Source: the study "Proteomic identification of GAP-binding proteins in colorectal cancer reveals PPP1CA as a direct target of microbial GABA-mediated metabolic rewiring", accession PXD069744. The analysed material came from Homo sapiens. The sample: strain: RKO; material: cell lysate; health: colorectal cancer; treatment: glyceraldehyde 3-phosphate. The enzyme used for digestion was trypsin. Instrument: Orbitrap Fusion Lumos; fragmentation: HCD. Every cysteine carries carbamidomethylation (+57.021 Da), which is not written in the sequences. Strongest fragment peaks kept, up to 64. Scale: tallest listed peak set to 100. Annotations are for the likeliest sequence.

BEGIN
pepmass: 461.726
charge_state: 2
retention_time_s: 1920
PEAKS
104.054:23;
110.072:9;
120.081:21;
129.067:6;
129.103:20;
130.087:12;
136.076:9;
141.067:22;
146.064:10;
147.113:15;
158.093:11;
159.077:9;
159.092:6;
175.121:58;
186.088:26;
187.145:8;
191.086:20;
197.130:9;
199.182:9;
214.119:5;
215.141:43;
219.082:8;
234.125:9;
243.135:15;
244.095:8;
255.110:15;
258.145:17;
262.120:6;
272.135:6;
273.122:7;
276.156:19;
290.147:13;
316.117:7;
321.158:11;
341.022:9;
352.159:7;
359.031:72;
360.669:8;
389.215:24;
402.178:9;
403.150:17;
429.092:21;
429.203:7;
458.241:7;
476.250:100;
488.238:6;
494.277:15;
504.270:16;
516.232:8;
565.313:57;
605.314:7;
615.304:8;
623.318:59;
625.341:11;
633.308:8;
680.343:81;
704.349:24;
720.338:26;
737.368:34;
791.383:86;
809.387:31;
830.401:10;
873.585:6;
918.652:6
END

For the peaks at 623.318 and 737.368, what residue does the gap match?
The step is 114.050; asparagine (N) has residue mass 114.043 and matches it.

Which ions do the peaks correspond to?
- 476.250: y4
- 791.383: y7-NH3
- 623.318: y5
- 175.121: y1
- 737.368: y6
- 186.088: b3
- 720.338: y6-NH3
- 389.215: y3
- 120.081: imm(F)
- 290.147: y2
- 158.093: a3
- 360.669: y6-NH3^2
- 516.232: b6-H2O
- 633.308: b7
- 615.304: b7-H2O
- 458.241: y4-H2O
- 605.314: y5-H2O
- 273.122: y2-NH3
- 272.135: y2-H2O

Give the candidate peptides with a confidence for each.
GGANFSVDR (prob. 0.99)

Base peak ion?
Assignment for m/z 476.250: y4, i.e. the last 4 residues (SVDR), charge 1+.

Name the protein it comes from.
Oxygen-dependent coproporphyrinogen-III oxidase, mitochondrial (CPOX, P36551), residues 172 to 180.

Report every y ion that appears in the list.
y1, y2, y3, y4, y5 and y6.

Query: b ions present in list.
b3 and b7.